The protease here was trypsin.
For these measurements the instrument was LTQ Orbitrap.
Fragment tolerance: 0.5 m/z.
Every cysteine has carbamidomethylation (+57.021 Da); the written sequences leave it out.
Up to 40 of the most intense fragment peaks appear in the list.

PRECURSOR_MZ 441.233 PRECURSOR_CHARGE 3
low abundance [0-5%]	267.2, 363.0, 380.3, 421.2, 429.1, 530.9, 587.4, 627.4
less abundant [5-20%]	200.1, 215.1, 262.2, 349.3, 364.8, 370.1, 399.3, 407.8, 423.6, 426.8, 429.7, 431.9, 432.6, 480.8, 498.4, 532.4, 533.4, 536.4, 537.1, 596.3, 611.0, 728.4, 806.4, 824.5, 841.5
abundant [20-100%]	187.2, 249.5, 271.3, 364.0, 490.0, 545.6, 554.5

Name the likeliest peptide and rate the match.
TIEHLTEVHSR (confidence 0.99)

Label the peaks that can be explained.
262.2 → y2
399.3 → y3
200.1 → y3 2+
498.4 → y4
627.4 → y5
728.4 → y6
364.8 → y6 2+
841.5 → y7
421.2 → y7 2+
490.0 → y8 2+
554.5 → y9 2+
611.0 → y10 2+
215.1 → b2
824.5 → b7
530.9 → b9 2+
480.8 → y8-H2O 2+
545.6 → y9-H2O 2+
806.4 → b7-H2O
187.2 → a2